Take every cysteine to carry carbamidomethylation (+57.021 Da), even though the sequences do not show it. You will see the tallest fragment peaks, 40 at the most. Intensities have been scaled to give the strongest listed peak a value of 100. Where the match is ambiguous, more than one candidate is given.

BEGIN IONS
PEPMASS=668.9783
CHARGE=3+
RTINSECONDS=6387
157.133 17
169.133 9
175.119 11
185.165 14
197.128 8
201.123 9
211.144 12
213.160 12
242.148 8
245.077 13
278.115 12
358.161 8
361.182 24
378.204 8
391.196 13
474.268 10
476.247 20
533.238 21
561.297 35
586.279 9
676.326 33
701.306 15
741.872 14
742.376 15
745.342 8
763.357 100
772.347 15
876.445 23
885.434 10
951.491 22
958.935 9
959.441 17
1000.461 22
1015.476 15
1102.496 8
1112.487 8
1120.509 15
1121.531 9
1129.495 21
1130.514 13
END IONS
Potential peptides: {"DKDLNDALDELSDSLGER": "99%"}
Modifications: none
Elemental formula: C81H133N23O36
Precursor mass error: -7.6 ppm
Matched intensity: 60%
Cleavages seen: 12 of 17
Order taken from the database: D1-N5, G16-E17
Ion assignments: 763.357 is y7, 561.297 is y5, 676.326 is y6, 361.182 is y3, 876.445 is y8, 1000.461 is b9, 1129.495 is b10, 701.306 is b6, 772.347 is b7, 1120.509 is y10, 245.077 is internal DE, 175.119 is y1, 474.268 is y4, 885.434 is b8, 586.279 is b5, 201.123 is internal LS, 1112.487 is b10-NH3, 1102.496 is y10-H2O, 358.161 is internal LDE, 745.342 is y7-H2O

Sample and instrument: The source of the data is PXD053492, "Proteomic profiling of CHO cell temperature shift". Species sampled: Cricetulus griseus. Experimental condition: strain: CHO-K1 (monoclonal antibody producing); material: cells; medium: SFM-II; treatment: 37 °C (no shift). The protease used was trypsin. Run on Orbitrap Eclipse, fragmented with HCD.